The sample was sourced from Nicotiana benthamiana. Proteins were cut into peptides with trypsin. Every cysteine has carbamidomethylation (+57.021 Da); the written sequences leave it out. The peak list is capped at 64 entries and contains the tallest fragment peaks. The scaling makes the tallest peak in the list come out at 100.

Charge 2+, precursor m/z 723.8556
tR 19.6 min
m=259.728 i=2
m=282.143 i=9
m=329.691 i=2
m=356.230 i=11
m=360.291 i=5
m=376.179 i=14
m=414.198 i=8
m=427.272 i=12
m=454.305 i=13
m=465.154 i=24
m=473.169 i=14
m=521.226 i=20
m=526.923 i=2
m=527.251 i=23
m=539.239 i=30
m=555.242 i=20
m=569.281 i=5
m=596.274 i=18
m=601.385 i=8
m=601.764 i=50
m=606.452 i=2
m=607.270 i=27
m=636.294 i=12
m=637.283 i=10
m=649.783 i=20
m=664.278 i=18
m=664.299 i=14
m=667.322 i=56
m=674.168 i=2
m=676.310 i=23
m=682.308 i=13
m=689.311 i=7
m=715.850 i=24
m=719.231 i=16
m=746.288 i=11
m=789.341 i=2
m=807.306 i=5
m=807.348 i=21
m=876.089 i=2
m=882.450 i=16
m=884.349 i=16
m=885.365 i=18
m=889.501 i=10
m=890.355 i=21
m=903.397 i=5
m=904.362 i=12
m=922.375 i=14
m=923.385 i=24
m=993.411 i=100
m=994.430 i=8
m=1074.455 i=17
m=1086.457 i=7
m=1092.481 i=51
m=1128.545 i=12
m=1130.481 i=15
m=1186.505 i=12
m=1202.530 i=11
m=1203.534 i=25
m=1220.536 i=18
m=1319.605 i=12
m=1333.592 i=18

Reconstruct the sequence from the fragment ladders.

The 2+ precursor at m/z 723.8556 corresponds to a neutral mass of 1445.697 Da.

The y series goes from the C-terminus, and its starting value is water plus a proton (19.018):
y(n) 376.179: +357.161 = a stretch that the mass alone does not identify
y(n) 539.239: +163.060 = Y
y(n) 676.310: +137.071 = H
y(n) 807.348: +131.038 = M
y(n) 922.375: +115.027 = D
y(n) 993.411: +71.036 = A
y(n) 1092.481: +99.070 = V
y(n) 1220.536: +128.055 = Q
Remainder from the last y ion to MH+: 226.17 = perhaps L/I + L/I

Take a proton (1.007) as the start and read the b series from the N-terminus:
b(n) 454.305: +453.298 = a stretch that the mass alone does not identify
b(n) 1128.545: +674.240 = a stretch that the mass alone does not identify
From the last b ion up to MH+ less water: 300.15 = a stretch that the mass alone does not identify

Given the precursor mass, the b ion at 1128.545 and the y ion at 376.179 break bonds that are 57.01 apart: G

Sequence with mass gaps: <226.17>QVADMHYG<300.15>.

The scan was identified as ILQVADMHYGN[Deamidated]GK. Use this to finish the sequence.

- IL: calculated 226.168, observed 226.17
- N[Deamidated]GK: calculated 300.143, observed 300.15
Its calculated mass is 1445.697 Da, and the precursor gives 1445.697.

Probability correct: 85%
Interpreted peaks: 376.179 -> y4 | 414.198 -> QVAD internal | 454.305 -> b4 | 539.239 -> y5 | 601.764 -> y11-H2O(2+) | 667.322 -> y12(2+) | 676.310 -> y6 | 807.348 -> y7 | 904.362 -> y8-H2O | 922.375 -> y8 | 993.411 -> y9 | 1074.455 -> y10-H2O | 1092.481 -> y10 | 1128.545 -> b10 | 1202.530 -> y11-H2O | 1220.536 -> y11